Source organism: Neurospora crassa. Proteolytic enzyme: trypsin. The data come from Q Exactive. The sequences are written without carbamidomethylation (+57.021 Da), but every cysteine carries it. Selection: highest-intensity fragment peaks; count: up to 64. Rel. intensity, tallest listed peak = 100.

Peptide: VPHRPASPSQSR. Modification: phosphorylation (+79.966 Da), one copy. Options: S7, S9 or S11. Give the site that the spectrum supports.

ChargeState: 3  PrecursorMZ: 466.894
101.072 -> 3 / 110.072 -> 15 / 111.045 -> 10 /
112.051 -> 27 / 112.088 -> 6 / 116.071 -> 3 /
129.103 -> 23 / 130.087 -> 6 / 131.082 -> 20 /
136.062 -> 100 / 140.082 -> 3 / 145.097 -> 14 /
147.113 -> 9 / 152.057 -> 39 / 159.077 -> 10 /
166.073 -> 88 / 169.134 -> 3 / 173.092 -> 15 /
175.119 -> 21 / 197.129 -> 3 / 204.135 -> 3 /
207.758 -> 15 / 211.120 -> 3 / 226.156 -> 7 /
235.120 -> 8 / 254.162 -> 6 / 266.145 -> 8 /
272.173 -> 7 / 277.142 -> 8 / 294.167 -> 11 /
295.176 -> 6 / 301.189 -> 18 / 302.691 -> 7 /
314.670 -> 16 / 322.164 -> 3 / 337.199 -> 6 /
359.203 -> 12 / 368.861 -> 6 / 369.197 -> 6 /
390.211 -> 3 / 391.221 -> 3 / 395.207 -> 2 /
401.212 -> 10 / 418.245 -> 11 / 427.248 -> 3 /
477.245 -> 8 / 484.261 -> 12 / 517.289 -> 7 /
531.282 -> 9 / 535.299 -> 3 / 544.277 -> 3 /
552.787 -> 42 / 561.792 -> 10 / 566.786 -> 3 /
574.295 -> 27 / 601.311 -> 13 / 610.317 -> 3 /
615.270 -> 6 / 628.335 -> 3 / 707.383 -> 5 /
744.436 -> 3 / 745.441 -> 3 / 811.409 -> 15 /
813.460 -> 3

The site is S7, that is, VPHRPAS[Phospho]PSQSR. Judged by y4+ at 477.245 and y5+ at 574.295, the fit is to S7 and not to S9. Take y3+ at 390.211, y4+ at 477.245 and y5+ at 574.295: this evidence fits S7 and not S11.

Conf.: 99%
Peak assignments: 175.119 (y1+) | 390.211 (y3+) | 477.245 (y4+) | 574.295 (y5+) | 197.129 (b2+) | 322.164 (y6-H3PO4++) | 811.409 (y8-H3PO4+) | 484.261 (y9-H3PO4++) | 552.787 (y10-H3PO4++) | 601.311 (y11-H3PO4++) | 169.134 (a2+) | 391.221 (internal PHR) | 101.072 (immonium Q) | 110.072 (immonium H) | 112.088 (immonium R-NH3)